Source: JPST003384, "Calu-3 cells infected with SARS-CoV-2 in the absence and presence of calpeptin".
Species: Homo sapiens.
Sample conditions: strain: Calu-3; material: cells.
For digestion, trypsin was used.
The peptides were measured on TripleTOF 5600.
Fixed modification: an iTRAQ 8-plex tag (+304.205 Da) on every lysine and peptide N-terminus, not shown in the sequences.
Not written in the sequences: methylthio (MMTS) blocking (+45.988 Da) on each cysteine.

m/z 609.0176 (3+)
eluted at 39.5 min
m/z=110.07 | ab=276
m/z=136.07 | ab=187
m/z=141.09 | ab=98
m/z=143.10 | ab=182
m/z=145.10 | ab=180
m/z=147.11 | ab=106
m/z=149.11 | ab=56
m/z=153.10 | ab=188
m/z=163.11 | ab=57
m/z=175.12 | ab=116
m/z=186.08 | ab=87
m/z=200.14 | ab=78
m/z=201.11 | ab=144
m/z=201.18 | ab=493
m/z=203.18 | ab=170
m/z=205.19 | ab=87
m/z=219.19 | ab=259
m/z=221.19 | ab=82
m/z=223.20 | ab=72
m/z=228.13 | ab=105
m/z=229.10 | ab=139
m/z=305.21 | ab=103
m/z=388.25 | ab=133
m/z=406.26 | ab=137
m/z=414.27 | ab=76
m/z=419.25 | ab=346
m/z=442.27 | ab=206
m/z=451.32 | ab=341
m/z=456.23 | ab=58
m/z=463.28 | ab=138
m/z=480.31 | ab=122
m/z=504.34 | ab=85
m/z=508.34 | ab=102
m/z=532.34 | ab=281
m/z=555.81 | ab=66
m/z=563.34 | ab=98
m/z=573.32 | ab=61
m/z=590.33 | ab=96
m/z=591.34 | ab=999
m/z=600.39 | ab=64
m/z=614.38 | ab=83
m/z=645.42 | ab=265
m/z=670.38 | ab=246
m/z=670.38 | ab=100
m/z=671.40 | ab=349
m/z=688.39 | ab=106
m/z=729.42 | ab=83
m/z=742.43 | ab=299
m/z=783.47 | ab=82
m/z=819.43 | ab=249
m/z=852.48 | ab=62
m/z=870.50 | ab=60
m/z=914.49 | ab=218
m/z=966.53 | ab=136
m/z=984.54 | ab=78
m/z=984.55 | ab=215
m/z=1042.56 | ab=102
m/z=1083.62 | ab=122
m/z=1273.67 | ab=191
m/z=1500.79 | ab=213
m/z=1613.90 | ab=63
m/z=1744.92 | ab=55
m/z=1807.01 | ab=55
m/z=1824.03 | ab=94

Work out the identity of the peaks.
451.32 -> y1 +K, 614.38 -> y2 +Y, 671.40 -> y3 +G, 742.43 -> y4 +A, 442.27 -> b1 +H, 670.38 -> b3 +LD, 783.47 -> b4 +L, 870.50 -> b5 +S, 984.54 -> b6 +N, 1083.62 -> b7 +V, 852.48 -> b5-18, 966.53 -> b6-18, 414.27 -> a1, 228.13 -> VAG internal, 110.07 -> Imm-H, 136.07 -> Imm-Y, 305.21 -> cleaved tag

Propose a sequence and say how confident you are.
HLDLSNVAGYK, 99%

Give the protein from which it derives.
Protein kinase C and casein kinase substrate in neurons protein 2 (PACSIN2, Q9UNF0), residues 254 to 264.

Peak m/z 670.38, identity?
The annotation at m/z 670.38 is b3, which stands for the first 3 residues (HLD), charge 1+.